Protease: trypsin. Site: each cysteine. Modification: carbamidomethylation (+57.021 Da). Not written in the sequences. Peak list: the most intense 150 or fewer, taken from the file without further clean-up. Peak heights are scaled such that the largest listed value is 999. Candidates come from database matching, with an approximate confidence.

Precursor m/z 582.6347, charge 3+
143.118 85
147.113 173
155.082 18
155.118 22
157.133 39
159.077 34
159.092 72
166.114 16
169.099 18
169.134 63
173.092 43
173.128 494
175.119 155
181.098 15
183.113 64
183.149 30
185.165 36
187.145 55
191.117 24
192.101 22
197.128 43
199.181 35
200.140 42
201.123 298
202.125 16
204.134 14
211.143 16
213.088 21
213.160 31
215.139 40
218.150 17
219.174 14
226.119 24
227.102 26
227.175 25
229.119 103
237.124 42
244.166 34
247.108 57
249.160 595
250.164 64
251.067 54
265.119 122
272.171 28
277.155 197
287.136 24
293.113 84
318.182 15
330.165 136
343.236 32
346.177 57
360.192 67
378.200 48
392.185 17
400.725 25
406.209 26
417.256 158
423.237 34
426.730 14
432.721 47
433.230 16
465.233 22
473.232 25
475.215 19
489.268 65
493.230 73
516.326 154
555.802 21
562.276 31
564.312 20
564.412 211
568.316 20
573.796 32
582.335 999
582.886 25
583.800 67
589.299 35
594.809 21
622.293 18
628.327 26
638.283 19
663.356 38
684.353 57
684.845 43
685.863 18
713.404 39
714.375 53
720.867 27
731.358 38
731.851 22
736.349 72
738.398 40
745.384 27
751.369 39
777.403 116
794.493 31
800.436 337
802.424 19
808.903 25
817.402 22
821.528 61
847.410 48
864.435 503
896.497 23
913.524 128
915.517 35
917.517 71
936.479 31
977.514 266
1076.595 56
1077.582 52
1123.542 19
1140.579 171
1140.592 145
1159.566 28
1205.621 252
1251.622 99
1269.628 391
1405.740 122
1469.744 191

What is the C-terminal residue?
K, that is, lysine.

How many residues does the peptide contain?
It contains 15 residues.

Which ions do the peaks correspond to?
| m/z | ion |
|---|---|
| 147.113 | y1 |
| 417.256 | y4 |
| 516.326 | y5 |
| 663.356 | y6 |
| 777.403 | y7 |
| 864.435 | y8 |
| 432.721 | y8 2+ |
| 977.514 | y9 |
| 489.268 | y9 2+ |
| 1140.579 | y10 |
| 1269.628 | y11 |
| 684.845 | y12 2+ |
| 1469.744 | y13 |
| 277.155 | b2 |
| 378.200 | b3 |
| 713.404 | y7-CH4SO |
| 800.436 | y8-CH4SO |
| 847.410 | y8-NH3 |
| 913.524 | y9-CH4SO |
| 1123.542 | y10-NH3 |
| 562.276 | y10-NH3 2+ |
| 1205.621 | y11-CH4SO |
| 1251.622 | y11-H2O |
| 1405.740 | y13-CH4SO |
| 360.192 | b3-H2O |
| 751.369 | b6-H2O |
| 249.160 | a2 |
| 173.128 | int(TV-CO) |
| 183.113 | int(TV-H2O) |
| 201.123 | int(TV) |
| 229.119 | int(VE) |
| 237.124 | int(YT-CO) |
| 247.108 | int(YT-H2O) |
| 265.119 | int(YT) |
| 293.113 | int(EY) |
| 330.165 | int(TVE) |
| 493.230 | int(YTVE) |
| 202.125 | int(TV) 13C |
| 250.164 | a2 13C |

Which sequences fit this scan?
LYTVEYLSNM(ox)VGGRK [secure, 99%]

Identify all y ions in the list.
y1, y4, y5, y6, y7, y8, y9, y10, y11, y12 and y13.